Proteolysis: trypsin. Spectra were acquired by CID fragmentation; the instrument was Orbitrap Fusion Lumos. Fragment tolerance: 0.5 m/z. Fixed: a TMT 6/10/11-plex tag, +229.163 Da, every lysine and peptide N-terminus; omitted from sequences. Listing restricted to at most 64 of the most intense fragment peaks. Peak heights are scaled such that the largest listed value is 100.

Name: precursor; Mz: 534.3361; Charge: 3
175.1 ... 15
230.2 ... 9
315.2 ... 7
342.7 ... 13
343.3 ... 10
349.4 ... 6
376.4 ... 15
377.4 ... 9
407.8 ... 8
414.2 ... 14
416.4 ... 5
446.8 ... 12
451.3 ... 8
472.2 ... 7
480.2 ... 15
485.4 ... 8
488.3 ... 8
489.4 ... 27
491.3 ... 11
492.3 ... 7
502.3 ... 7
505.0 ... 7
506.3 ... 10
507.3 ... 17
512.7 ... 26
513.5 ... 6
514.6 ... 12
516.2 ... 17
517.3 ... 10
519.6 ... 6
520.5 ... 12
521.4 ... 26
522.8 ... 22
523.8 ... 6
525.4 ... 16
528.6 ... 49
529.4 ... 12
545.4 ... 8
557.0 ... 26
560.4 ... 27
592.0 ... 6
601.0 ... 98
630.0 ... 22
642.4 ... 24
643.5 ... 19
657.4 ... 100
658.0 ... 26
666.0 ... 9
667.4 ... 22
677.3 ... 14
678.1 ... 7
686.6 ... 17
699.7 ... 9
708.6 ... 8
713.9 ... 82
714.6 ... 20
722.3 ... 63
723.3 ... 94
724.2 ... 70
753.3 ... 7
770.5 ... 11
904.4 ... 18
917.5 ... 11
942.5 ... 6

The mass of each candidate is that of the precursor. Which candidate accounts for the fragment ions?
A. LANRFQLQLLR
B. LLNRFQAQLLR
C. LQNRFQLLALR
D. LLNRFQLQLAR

A, sequence LANRFQLQLLR.

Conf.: high
Annotation: 175.1 y1+, 315.2 a1+, 342.7 b4++, 343.3 b1+, 414.2 b2+, 416.4 b5++, 480.2 b6++, 592.0 b8-H2O++, 601.0 b8++, 630.0 y10++, 642.4 y5+, 657.4 b9++, 667.4 b4-NH3+, 713.9 b10++, 770.5 y6+, 917.5 y7+, 942.5 b6-NH3+